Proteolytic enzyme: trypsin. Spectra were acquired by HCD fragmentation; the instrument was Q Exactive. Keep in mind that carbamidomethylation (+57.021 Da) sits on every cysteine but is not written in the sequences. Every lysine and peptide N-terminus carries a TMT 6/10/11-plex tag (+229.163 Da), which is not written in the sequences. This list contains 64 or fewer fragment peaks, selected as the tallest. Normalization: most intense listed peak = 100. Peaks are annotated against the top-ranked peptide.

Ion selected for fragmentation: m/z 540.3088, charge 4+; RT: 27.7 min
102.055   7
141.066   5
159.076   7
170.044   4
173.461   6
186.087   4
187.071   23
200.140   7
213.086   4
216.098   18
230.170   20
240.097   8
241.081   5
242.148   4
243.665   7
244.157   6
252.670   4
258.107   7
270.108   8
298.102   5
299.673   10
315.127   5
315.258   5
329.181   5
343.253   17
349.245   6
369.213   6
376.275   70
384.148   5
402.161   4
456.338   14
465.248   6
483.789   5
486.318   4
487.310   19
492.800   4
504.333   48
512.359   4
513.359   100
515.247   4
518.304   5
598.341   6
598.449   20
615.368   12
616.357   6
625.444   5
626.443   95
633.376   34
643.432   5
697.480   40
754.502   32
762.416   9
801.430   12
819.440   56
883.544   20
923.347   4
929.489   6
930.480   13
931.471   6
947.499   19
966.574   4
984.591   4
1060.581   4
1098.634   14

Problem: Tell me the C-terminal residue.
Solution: Residue: lysine (K).

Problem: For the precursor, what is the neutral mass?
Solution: A neutral mass of 2157.206 Da follows from (m/z − 1.00728) × 4.

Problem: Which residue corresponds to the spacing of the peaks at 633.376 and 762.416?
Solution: gap=129.040; residue=glutamate (E); residue mass=129.043

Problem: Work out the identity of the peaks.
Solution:
102.055  imm(E)
159.076  int(GE-CO)
186.087  int(QG)
187.071  int(GE)
216.098  int(TN)
230.170  cleaved tag
240.097  int(EQ-H2O)
242.148  int(IQ)
244.157  y2-NH3(2+)
252.670  y2(2+)
258.107  int(EQ)
315.127  int(QGE)
315.258  a1
329.181  int(TNI)
343.253  b1
376.275  y1
402.161  int(GETN)
456.338  b2
465.248  y6-H2O(2+)
487.310  y2-NH3
504.333  y2
513.359  b3
598.449  a4
615.368  y3-H2O
626.443  b4
633.376  y3
697.480  b5
754.502  b6
762.416  y4
801.430  y5-H2O
819.440  y5
883.544  b7
929.489  y6-H2O
930.480  y6-NH3
947.499  y6
966.574  b8-H2O
984.591  b8
1060.581  y7
1098.634  b9

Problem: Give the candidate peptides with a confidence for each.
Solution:
- LIGLAGETNIQGEEQK (firm)

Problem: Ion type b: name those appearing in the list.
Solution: b1, b2, b3, b4, b5, b6, b7, b8 and b9.